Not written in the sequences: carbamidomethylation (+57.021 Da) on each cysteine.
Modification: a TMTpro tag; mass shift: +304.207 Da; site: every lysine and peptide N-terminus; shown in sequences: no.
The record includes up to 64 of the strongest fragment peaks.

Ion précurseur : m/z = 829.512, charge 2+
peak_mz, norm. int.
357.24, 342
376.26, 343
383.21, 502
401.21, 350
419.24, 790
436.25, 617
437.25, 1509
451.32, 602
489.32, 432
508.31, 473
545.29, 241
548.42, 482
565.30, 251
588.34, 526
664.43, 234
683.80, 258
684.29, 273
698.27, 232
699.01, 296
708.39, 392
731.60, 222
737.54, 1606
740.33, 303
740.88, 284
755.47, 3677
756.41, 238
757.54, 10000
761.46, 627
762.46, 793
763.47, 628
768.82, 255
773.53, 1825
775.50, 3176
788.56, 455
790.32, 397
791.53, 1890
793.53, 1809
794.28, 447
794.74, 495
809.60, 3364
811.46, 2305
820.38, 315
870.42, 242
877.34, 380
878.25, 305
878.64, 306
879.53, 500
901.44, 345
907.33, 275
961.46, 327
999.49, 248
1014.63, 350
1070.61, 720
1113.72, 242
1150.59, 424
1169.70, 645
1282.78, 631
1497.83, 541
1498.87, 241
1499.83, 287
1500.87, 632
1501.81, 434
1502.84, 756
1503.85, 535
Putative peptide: ALVAEIIVGELAR (confidence 99%)
Formula: C69[13C]7H133N17[15N]2O21
Intensity explained: 28%
Backbone bonds with an ion: 7 of 12
Species: Streptomyces formicae
Residues whose order the peaks leave open: A4-E5, G9-R13
Annotation: y5 545.29, y7 757.54, y10 1070.61, y11 1169.70, y12 1282.78, b1 376.26, b2 489.32, b3 588.34, b5 788.56, b6 901.44, b7 1014.63, b8 1113.72

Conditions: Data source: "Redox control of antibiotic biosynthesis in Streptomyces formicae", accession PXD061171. The sample comes from Streptomyces formicae. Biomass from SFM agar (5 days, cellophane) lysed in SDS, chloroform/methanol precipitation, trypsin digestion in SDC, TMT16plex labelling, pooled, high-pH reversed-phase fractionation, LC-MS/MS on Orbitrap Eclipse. Recorded for this sample: material: whole-cell biomass; medium: SFM agar; time: 5 days growth. Digestion protease: trypsin. The measurements used Orbitrap Eclipse as the mass spectrometer and CID for fragmentation. Fragment masses are of low resolution, good to about 0.5 m/z.